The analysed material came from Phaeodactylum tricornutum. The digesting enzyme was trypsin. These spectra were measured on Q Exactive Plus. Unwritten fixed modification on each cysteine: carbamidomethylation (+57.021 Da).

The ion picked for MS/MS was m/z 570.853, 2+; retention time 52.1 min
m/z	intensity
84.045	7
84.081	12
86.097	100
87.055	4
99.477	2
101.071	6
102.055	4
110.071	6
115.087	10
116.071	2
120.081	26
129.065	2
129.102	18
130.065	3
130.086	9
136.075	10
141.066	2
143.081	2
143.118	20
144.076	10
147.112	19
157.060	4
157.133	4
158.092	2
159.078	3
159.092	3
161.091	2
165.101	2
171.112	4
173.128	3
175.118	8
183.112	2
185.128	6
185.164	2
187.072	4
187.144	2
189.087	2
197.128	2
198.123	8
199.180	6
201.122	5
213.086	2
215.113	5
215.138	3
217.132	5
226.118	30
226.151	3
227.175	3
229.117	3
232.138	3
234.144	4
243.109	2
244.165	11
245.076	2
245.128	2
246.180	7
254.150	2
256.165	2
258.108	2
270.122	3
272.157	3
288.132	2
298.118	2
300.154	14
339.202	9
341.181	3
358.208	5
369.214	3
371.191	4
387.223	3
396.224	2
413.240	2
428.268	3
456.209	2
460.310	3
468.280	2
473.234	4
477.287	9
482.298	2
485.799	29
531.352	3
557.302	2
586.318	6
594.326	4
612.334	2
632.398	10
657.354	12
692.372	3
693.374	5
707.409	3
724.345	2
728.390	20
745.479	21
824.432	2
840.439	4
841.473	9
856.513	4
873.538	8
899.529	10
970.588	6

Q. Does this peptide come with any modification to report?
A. No modification to report.

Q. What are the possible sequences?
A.
1. GLPQLTATLVK 0.99

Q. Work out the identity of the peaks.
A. y1 +K at 147.112 | y2 +V at 246.180 | y4 +TL at 460.310 | y5 +A at 531.352 | y6 +T at 632.398 | y7 +L at 745.479 | y8 +Q at 873.538 | y9 +P at 970.588 | y9 2+ at 485.799 | b2 +GL at 171.112 | b4 +PQ at 396.224 | y1-H2O at 129.102 | y1-NH3 at 130.086 | y8-NH3 at 856.513 | y8-H2O 2+ at 428.268 | y9-NH3 2+ at 477.287 | a2 at 143.118 | int LPQ at 339.202 | int LTAT at 387.223 | int PQLTAT at 612.334 | immonium Q-NH3 at 84.045 | immonium K-NH3 at 84.081 | immonium L/I at 86.097 | immonium Q at 101.071

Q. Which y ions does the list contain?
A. y1, y2, y4, y5, y6, y7, y8 and y9.

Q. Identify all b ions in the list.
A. b2 and b4.

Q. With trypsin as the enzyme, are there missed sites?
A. No.

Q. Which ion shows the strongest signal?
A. It is immonium L/I at m/z 86.097: the immonium ion of leucine or isoleucine.